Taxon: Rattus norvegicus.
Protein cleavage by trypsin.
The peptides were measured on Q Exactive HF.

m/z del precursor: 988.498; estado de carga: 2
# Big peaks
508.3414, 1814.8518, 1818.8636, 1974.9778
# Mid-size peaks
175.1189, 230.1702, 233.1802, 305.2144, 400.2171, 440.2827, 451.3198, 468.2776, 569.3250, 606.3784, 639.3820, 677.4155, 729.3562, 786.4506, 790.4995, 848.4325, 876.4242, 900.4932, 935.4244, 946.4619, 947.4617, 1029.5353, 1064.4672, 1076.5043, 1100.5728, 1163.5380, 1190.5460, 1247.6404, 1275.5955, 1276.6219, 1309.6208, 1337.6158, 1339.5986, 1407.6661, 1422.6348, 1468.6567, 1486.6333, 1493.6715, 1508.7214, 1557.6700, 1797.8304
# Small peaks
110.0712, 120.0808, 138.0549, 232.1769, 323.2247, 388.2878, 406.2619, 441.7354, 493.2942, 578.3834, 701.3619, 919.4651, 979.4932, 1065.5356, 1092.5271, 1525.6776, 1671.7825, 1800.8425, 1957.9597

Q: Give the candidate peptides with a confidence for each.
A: (tmtpro)-YTC(cam)FAENFMGK(tmtpro) - 0.99

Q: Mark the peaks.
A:
120.0808,imm. F
305.2144,whole tag
440.2827,a1
451.3198,y1
468.2776,b1
508.3414,y2
569.3250,b2
639.3820,y3
701.3619,a3
729.3562,b3
786.4506,y4
848.4325,a4
876.4242,b4
900.4932,y5
919.4651,a5
947.4617,b5
979.4932,p-H2O++
1029.5353,y6
1076.5043,b6
1100.5728,y7
1190.5460,b7
1247.6404,y8
1309.6208,a8
1337.6158,b8
1407.6661,y9
1468.6567,b9
1508.7214,y10
1525.6776,b10

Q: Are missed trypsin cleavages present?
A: No, none.